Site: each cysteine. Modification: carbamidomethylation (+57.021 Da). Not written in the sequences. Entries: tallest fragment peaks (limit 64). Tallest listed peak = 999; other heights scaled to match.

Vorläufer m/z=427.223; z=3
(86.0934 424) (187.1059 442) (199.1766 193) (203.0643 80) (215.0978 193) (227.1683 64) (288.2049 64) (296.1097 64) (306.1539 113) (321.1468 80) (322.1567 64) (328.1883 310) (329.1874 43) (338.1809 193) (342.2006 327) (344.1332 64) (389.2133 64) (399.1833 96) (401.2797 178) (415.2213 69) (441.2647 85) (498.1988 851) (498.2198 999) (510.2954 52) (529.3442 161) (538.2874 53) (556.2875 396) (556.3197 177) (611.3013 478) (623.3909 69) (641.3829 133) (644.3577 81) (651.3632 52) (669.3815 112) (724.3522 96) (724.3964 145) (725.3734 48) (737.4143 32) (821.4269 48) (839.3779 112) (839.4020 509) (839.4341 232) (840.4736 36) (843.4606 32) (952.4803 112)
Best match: DVIIDLLCYR (prob. 99%)
Monoisotopic mass: 1278.6642 Da | Bond coverage: 6 of 9 | Protein: 2-oxoadipate dehydrogenase complex component E1 (DHTKD1, Q96HY7) | Position in protein: 422-431 | Neutral mass: 1278.647 Da | Residues whose order the peaks leave open: D1-I3, Y9-R10
Matched peaks: 498.22 -> y3, 839.40 -> y6, 611.30 -> y4, 187.11 -> a2, 556.29 -> b5, 342.20 -> internal IID, 328.19 -> b3, 338.18 -> y2, 641.38 -> a6, 306.15 -> y4++, 669.38 -> b6, 952.48 -> y7, 441.26 -> b4, 538.29 -> b5-H2O, 651.36 -> b6-H2O

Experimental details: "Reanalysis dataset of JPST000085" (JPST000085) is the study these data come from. Taxon: Homo sapiens. Sample conditions: strain: 585A1 induced pluripotent stem cell line; material: cells. Proteins were digested with trypsin. Data acquired on TripleTOF 5600.